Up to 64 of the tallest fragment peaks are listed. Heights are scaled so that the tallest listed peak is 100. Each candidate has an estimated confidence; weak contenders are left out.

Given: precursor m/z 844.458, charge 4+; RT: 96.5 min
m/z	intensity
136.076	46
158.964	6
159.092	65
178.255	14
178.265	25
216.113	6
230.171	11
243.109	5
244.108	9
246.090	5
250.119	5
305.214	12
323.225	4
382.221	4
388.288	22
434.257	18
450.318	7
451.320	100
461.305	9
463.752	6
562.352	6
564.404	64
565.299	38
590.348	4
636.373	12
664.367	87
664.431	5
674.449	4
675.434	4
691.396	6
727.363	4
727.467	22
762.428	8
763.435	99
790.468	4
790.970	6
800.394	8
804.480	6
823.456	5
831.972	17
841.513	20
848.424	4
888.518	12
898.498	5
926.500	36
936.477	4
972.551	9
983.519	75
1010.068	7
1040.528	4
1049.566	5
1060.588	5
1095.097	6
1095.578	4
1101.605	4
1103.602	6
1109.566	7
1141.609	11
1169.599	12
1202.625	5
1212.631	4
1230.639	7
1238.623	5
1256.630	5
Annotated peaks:
y1	451.320
y2	564.404
y3	727.467
y4	841.513
y5	972.551
y7	1230.639
y8++	831.972
y9++	888.518
y13++	1103.602
b1	434.257
b2	565.299
b3	664.367
b4	763.435
b5	926.500
b6	983.519
b7	1169.599
b8	1256.630
y7-H2O	1212.631
y8-NH3++	823.456
y13-NH3++	1095.097
b8-H2O	1238.623
a3	636.373
a5	898.498
a7	1141.609
int GW-CO	216.113
int NQ	243.109
int GW	244.108
int MN	246.090
int K[+304.2071]E	562.352
int QLK[+304.2071]	674.449
int LK[+304.2071]E	675.434
int K[+304.2071]EE	691.396
int LK[+304.2071]EE	804.480
imm Y	136.076
imm W	159.092
tag ion	305.214
Shortlist:
* [+304.2071]-EMVVYGWSTNQLK[+304.2071]EEMNYIK[+304.2071], confident
Formula: C134[13C]21H243N29[15N]6O43S2
Monoisotopic mass: 3373.7872 Da
Explained intensity: 81%
Cleavages seen: 16 of 19
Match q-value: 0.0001
From protein: Myocardial zonula adherens protein (Myzap, Q3UIJ9)
Residues: 86-105
Species: Mus musculus
Observed mass: 3373.803 Da
Order not shown by the fragments: T9-Q11

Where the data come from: Species sampled: Mus musculus. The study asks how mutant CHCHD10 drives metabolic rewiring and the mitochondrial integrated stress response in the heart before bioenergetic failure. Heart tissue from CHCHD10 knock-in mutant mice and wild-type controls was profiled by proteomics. Conditions of this sample: material: heart. Protease used: trypsin. These are HCD spectra acquired on Orbitrap Fusion Lumos.